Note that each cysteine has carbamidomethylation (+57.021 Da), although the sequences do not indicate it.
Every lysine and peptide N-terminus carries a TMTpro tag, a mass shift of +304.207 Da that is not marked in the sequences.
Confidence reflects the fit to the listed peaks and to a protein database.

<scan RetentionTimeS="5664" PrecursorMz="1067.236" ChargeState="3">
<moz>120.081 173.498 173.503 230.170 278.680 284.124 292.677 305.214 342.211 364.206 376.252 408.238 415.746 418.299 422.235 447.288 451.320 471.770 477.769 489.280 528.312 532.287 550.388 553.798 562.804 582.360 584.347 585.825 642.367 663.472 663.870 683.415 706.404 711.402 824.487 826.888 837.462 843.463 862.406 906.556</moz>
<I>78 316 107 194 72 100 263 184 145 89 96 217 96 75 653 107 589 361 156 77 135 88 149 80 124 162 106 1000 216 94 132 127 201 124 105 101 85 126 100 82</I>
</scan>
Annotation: 451.320 [y1+ +K], 582.360 [y2+ +M], 711.402 [y3+ +E], 824.487 [y4+ +L], 376.252 [b1+ +A], 447.288 [b2+ +A], 706.404 [b5+ +TTG], 843.463 [b6+ +H], 422.235 [b6++], 471.770 [b7++ +V], 528.312 [b8++ +I], 585.825 [b9++ +D], 642.367 [b10++ +I], 305.214 [whole tag]
Putative peptide: AATTGHVIDIYACALDQTGLLEMK (confidence 99%)
Chemical formula: C128[13C]14H233N31[15N]4O43S2
Order taken from the database: T3-G5, Y11-L20

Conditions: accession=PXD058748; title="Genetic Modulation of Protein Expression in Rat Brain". Organism: Rattus norvegicus. Sample conditions: material: whole brain. Proteins were proteolysed with trypsin. Acquisition details: instrument Orbitrap Fusion, fragmentation HCD.